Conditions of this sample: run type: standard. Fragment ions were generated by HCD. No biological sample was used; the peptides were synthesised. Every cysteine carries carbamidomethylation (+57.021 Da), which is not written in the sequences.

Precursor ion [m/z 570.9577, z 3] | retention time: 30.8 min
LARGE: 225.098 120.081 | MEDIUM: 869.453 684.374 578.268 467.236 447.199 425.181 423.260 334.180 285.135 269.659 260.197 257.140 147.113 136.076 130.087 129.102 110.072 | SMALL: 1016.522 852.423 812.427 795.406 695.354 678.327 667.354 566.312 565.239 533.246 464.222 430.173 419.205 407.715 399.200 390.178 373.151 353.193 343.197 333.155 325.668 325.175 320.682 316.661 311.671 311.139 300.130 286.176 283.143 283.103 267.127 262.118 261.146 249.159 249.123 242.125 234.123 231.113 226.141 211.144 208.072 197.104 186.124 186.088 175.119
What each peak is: 147.113 (y1+) | 260.197 (y2+) | 423.260 (y3+) | 684.374 (y5+) | 812.427 (y6+) | 869.453 (y7+) | 1016.522 (y8+) | 225.098 (b2+) | 353.193 (b3+) | 467.236 (b4+) | 234.123 (b4++) | 566.312 (b5+) | 695.354 (b6+) | 129.102 (y1-H2O+) | 130.087 (y1-NH3+) | 667.354 (y5-NH3+) | 334.180 (y5-NH3++) | 795.406 (y6-NH3+) | 852.423 (y7-NH3+) | 678.327 (b6-NH3+) | 197.104 (a2+) | 186.088 (internal GQ) | 262.118 (internal NF) | 283.143 (internal FY-CO) | 300.130 (internal GQN) | 311.139 (internal FY) | 333.155 (internal FGQ) | 390.178 (internal QNF) | 425.181 (internal NFY) | 447.199 (internal FGQN) | 110.072 (imm(H)) | 120.081 (imm(F)) | 136.076 (imm(Y))
Putative peptide: SHKNVEFGQNFYLK 99%
Elemental formula: C79H115N21O22
Calculated monoisotopic mass: 1709.8526 Da
Intensity explained: 65%
Observed mass: 1709.851 Da
Residues the ladder does not order: S1-H2, N10-F11